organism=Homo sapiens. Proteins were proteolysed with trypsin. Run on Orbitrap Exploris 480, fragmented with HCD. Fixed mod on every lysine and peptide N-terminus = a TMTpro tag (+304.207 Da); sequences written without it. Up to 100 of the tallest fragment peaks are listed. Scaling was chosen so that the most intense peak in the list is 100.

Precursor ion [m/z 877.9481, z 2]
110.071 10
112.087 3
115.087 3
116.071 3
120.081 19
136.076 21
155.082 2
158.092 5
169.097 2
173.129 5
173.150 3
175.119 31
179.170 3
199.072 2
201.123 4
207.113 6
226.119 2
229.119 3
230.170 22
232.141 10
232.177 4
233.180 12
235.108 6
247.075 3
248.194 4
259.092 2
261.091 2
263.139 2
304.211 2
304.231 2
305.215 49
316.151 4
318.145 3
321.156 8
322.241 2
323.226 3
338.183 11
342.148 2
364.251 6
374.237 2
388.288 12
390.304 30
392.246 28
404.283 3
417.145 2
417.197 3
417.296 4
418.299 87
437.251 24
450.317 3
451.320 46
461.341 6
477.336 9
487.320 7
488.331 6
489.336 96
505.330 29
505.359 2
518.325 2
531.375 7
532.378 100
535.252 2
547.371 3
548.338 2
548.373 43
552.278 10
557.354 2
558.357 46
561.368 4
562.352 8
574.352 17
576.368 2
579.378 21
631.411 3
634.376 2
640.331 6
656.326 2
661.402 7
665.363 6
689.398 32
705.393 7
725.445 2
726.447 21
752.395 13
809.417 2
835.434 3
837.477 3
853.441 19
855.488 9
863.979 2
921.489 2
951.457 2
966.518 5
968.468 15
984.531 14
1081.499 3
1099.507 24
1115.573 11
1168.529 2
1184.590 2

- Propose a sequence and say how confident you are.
  LAC[Trioxidation]MEEFQK
Assignment confidence: probable

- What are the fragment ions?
  - 451.320: y1
- 579.378: y2
- 726.447: y3
- 855.488: y4
- 984.531: y5
- 1115.573: y6
- 418.299: b1
- 489.336: b2
- 640.331: b3
- 561.368: y2-H2O
- 562.352: y2-NH3
- 837.477: y4-H2O
- 966.518: y5-H2O
- 390.304: a1
- 461.341: a2
- 120.081: imm F
- 305.215: cleaved tag

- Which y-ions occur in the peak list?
  y1, y2, y3, y4, y5 and y6.

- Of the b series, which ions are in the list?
  b1, b2 and b3.

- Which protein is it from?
  Cytoskeleton-associated protein 5 (CKAP5, Q14008), residues 617 to 625.

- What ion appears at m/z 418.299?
  The peak at m/z 418.299 comes from b1, that is, the first residue (L), charge 1+.